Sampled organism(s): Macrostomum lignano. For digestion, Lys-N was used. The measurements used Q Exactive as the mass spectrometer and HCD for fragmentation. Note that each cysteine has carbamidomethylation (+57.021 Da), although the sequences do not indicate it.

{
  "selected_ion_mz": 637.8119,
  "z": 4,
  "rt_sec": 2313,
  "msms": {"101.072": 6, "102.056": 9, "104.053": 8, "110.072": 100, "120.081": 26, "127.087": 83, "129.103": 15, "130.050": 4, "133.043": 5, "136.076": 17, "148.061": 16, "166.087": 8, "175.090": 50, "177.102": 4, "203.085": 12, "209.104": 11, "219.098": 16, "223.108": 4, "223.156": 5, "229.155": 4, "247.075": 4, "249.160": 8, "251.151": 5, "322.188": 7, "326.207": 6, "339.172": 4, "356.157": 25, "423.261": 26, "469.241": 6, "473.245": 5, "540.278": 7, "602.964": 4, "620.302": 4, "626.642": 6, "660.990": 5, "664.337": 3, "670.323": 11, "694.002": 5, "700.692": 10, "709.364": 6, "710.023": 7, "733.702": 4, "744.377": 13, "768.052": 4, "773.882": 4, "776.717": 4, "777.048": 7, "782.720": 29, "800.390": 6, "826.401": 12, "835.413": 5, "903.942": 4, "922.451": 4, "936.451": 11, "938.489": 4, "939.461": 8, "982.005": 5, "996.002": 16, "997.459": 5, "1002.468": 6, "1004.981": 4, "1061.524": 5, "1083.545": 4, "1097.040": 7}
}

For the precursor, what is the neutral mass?
The value is 2547.218 Da, the product of (m/z − 1.00728) and 4.

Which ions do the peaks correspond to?
148.06 y1 +E; 219.10 y2 +A; 356.16 y3 +H; 469.24 y4 +L; 540.28 y5 +A; 339.17 y6++ +H; 709.36 y12++; 473.25 y12+++; 773.88 y13++ +E; 744.38 y19+++; 782.72 y20+++ +D; 826.40 y21+++ +M; 203.09 b2 +AM; 1002.47 b9; 936.45 b16++; 1004.98 b17++ +H; 670.32 b17+++; 694.00 b18+++ +A; 1097.04 b19++ +L; 130.05 y1-H2O; 175.09 a2; 209.10 internal HA; 223.16 internal LH-CO; 247.08 internal MD; 251.15 internal LH; 322.19 internal HAL; 101.07 imm Q; 102.06 imm E; 104.05 imm M; 110.07 imm H

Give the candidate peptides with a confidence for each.
1. AMDTQRLADEVRVEQEHALHAE - 99%

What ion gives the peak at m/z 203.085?
m/z 203.085 is labelled b2, which refers to the first 2 residues (AM), charge 1+.

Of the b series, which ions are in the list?
b2, b9, b16, b17, b18 and b19.

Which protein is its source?
Myosin heavy chain (BOX15_Mlig030327g1, A0A267EE99), residues 1756 to 1777 (shared; other genes: 2).